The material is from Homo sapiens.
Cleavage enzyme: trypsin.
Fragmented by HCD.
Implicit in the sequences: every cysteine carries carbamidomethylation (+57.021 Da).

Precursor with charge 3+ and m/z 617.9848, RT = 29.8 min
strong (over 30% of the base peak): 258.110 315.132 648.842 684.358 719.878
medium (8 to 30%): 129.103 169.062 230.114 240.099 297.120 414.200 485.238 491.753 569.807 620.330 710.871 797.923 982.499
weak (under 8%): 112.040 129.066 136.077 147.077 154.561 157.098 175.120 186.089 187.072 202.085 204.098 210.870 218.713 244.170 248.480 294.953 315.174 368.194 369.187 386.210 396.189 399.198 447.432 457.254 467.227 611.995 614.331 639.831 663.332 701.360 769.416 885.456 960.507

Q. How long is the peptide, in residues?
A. It has 20 residues.

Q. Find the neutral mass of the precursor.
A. First m/z − 1.00728, then × 3: 1850.933 Da.

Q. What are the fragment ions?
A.
175.120	y1 +R
614.331	y6
701.360	y7 +S
885.456	y9 +PS
982.499	y10 +P
491.753	y10++
569.807	y11++ +R
620.330	y12++ +T
648.842	y13++ +G
684.358	y14++ +A
719.878	y15++ +A
769.416	y16++ +V
797.923	y17++ +G
187.072	b2 +(ac)-SG
258.110	b3 +A
315.132	b4 +G
414.200	b5 +V
485.238	b6 +A
399.198	y4-NH3
639.831	y13-H2O++
710.871	y15-H2O++
169.062	b2-H2O
240.099	b3-H2O
297.120	b4-H2O
396.189	b5-H2O
467.227	b6-H2O
230.114	a3
129.066	int(GA)
129.103	int(GV-CO)
157.098	int(GV)
186.089	int(GAG)

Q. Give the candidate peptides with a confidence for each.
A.
1. (ac)-SGAGVAAGTRPPSSPTPGSR: almost certain

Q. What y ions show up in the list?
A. y1, y6, y7, y9, y10, y11, y12, y13, y14, y15, y16 and y17.

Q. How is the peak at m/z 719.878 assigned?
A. Peak at m/z 719.878, assigned y15++: the last 15 residues (AAGTRPPSSPTPGSR), charge 2+.

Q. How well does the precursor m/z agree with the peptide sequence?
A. The theoretical value, m/z 617.9818, yields a relative error of +4.9 ppm.